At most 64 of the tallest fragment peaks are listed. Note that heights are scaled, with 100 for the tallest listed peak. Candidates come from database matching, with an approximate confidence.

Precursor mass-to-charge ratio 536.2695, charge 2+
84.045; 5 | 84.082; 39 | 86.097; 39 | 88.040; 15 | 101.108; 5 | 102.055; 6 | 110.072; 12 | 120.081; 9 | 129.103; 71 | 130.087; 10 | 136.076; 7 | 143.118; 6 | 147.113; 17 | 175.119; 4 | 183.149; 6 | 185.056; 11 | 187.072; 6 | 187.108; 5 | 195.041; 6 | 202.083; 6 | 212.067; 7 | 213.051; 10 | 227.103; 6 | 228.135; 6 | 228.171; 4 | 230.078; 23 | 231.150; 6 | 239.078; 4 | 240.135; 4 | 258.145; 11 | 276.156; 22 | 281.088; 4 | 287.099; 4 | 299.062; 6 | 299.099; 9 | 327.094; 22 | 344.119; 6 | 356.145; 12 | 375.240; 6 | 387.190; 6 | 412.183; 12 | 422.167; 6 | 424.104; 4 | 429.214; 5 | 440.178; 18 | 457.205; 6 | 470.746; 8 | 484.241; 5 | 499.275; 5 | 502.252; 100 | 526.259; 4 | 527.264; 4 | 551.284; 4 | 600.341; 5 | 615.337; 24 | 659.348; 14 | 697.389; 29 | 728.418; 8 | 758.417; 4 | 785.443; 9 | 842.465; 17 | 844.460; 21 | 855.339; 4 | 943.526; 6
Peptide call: DNGGLIPEEK - almost certain, 99%
Modified residues: none | Calculated monoisotopic mass: 1070.5244 Da | Precursor mass error: +0.0 ppm | Explained intensity: 69% | Backbone bonds with an ion: 7 of 9 | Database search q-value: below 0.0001 | Observed mass: 1070.524 Da | Order not shown by the fragments: D1-N2, P7-E8
Labelled peaks:
ion	m/z
y1	147.113
y2	276.156
y4	502.252
y5	615.337
y6	728.418
y7	785.443
y8	842.465
b2	230.078
b3	287.099
b4	344.119
b5	457.205
y1-H2O	129.103
y1-NH3	130.087
y2-H2O	258.145
y3-H2O	387.190
y4-H2O	484.241
b2-H2O	212.067
b2-NH3	213.051
b4-NH3	327.094
b5-NH3	440.178
a1	88.040
a2	202.083
parent-H2O++	527.264
int. PE	227.103
int. GGL	228.135
int. PEE	356.145
imm E-H2O	84.045
imm K-NH3	84.082
imm L/I	86.097
imm K	101.108
imm E	102.055

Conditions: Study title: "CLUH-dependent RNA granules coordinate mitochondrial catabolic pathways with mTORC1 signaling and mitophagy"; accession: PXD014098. Taxonomy: Mus musculus. Proteins extracted in 4% SDS, acetone precipitated, reduced/alkylated, LysC/trypsin digested, SDB-RPS StageTip desalted; Easy nLC 1000 with 50 cm C18 column, 240 min gradient, Q Exactive Plus DDA top10 HCD; MaxQuant LFQ. Recorded for this sample: material: primary hepatocytes; genotype: liver-specific Cluh knockout. For digestion, trypsin was used. Method used for fragmentation: HCD.